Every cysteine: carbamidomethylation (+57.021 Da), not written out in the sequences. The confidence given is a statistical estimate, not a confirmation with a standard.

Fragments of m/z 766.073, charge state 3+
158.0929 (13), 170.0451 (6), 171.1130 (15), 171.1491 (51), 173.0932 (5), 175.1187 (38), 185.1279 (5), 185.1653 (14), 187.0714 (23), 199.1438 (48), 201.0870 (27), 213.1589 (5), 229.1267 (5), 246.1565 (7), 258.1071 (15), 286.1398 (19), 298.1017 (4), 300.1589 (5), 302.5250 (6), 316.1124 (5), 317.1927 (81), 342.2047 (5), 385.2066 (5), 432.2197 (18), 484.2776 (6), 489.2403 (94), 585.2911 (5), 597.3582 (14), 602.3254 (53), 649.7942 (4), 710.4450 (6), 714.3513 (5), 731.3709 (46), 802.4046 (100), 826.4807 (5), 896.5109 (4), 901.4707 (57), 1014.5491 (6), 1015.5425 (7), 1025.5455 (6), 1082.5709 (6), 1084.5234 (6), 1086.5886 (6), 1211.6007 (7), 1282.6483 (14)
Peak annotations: y(1)-NH3 = 158.0929, IG internal = 171.1130, a(2) = 171.1491, AE-CO internal = 173.0932, y(1) = 175.1187, AL internal = 185.1279, VI-CO internal = 185.1653, DA internal = 187.0714, b(2) = 199.1438, AE internal = 201.0870, VI internal = 213.1589, y(2)-NH3 = 229.1267, y(2) = 246.1565, AEG internal = 258.1071, IGD internal = 286.1398, DAE-H2O internal = 298.1017, DAE internal = 316.1124, y(3) = 317.1927, DLL internal = 342.2047, VIGD internal = 385.2066, y(4) = 432.2197, b(5) = 484.2776, y(5) = 489.2403, y(6)-NH3 = 585.2911, b(6) = 597.3582, y(6) = 602.3254, b(7) = 710.4450, y(7) = 731.3709, y(8) = 802.4046, b(9) = 896.5109, y(9) = 901.4707, y(10) = 1014.5491, b(10) = 1025.5455, b(11) = 1082.5709, b(12) = 1211.6007, b(13) = 1282.6483
Best match: VVIGDLLDAEGEALVAELGDAAR
Confidence: 99%
Formula: C99H166N26O36
Calculated mass: 2295.1958 Da
Intensity explained: 94%
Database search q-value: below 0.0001
Precursor neutral mass: 2295.197 Da
Order taken from the database: I3-D5, D8-A9

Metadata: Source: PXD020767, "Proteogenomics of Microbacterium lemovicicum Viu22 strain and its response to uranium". In terms of species, the sample is from Microbacterium sp. LEw-1055. Sample details: strain: Viu22. Enzyme: trypsin. The instrument was Q Exactive HF.